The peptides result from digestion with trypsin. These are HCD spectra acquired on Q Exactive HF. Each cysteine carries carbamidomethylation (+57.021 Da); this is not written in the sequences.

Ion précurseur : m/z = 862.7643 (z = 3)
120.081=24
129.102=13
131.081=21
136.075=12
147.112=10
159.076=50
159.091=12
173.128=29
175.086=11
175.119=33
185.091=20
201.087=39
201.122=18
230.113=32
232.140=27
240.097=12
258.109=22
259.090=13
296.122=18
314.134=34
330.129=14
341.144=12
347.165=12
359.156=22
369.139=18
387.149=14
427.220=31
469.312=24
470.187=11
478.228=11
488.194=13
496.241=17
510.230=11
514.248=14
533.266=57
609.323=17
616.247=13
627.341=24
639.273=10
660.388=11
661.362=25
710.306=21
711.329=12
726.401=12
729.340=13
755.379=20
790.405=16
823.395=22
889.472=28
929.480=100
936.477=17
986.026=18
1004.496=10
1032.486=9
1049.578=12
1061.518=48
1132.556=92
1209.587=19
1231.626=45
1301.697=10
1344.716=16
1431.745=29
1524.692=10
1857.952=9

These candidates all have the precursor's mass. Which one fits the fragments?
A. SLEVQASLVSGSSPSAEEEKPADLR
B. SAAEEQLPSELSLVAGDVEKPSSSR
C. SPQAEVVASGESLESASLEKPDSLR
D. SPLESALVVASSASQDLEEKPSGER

B, namely SAAEEQLPSELSLVAGDVEKPSSSR.

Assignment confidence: 0.99
Explained peaks:
* 131.081 = a2
* 159.076 = b2
* 173.128 = int. LS-28
* 175.119 = y1
* 185.091 = int. PS
* 201.087 = int. AE
* 201.122 = int. LS
* 230.113 = b3
* 240.097 = int. EQ-18
* 258.109 = int. EQ
* 259.090 = int. EE
* 296.122 = int. PSE-18
* 314.134 = int. PSE
* 330.129 = int. AEE
* 341.144 = b4-18
* 359.156 = b4
* 369.139 = int. EEQ-18
* 387.149 = int. EEQ
* 427.220 = int. LPSE
* 470.187 = b5-18
* 488.194 = b5
* 514.248 = int. PSELS
* 533.266 = y5
* 661.362 = y6
* 711.329 = b7-18
* 729.340 = b7
* 790.405 = y7
* 889.472 = y8
* 929.480 = y18^2
* 986.026 = y19^2
* 1004.496 = y9
* 1061.518 = y10
* 1132.556 = y11
* 1231.626 = y12
* 1344.716 = y13
* 1431.745 = y14
* 1857.952 = y18